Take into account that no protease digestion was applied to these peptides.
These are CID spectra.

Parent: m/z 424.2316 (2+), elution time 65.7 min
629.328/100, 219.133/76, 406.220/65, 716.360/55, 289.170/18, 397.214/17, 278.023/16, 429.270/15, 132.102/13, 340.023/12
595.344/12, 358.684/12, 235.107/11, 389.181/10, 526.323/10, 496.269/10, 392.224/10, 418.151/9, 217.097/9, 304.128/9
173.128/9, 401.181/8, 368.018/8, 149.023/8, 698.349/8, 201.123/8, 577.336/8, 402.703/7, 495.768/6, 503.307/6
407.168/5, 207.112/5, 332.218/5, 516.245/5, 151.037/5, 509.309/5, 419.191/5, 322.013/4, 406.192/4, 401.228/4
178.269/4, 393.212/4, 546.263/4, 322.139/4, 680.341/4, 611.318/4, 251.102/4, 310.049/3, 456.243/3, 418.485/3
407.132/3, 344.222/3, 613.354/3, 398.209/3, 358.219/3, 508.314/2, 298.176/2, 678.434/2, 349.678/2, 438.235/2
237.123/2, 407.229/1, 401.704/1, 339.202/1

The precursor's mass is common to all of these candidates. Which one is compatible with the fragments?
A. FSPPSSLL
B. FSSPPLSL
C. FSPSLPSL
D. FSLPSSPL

Option: B; peptide: FSSPPLSL. Matched b and y ion counts: 6 for A, 12 for B, 8 for C and 4 for D.

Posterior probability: 99%
Labelled peaks: 132.102 = y1 | 219.133 = y2 | 332.218 = y3 | 429.270 = y4 | 526.323 = y5 | 613.354 = y6 | 235.107 = b2 | 322.139 = b3 | 419.191 = b4 | 516.245 = b5 | 629.328 = b6 | 716.360 = b7 | 201.123 = y2-H2O | 508.314 = y5-H2O | 595.344 = y6-H2O | 217.097 = b2-H2O | 304.128 = b3-H2O | 401.181 = b4-H2O | 611.318 = b6-H2O | 698.349 = b7-H2O | 207.112 = a2 | 298.176 = int(PLS)